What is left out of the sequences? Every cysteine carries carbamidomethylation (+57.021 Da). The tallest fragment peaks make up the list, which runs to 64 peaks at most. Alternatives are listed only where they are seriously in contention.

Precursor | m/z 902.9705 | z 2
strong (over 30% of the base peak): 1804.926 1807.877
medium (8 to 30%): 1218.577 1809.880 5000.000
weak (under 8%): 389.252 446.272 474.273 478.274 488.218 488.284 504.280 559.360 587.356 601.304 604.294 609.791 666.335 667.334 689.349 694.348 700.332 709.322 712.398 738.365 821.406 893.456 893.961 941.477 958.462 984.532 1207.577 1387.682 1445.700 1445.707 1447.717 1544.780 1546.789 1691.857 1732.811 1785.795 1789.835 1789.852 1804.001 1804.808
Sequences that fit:
1. IFVGGLPYHTTDDTLR - 99%
Chemical formula: C82H125N21O25
Calculated monoisotopic mass: 1803.9155 Da
Backbone bonds with an ion: 9 of 15
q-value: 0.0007
Residues whose order the peaks leave open: P7-Y8, T10-D12, T14-R16
Annotated peaks: p 1804.926 | y10 1218.577 | y14 1544.780 | b6 587.356 | a6 559.360 | y7 821.406 | b5 474.273 | y15 1691.857 | y8 958.462 | p-H2O++ 893.961 | y10++ 609.791 | y4 504.280 | y13 1445.700 | y3 389.252 | b9 984.532 | y11++ 666.335

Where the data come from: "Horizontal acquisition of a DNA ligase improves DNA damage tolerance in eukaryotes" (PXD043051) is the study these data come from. The sample material stems from Adineta vaga. Conditions of this sample: material: whole animal soluble protein extract. For digestion, trypsin was used. Spectrometer: timsTOF Pro.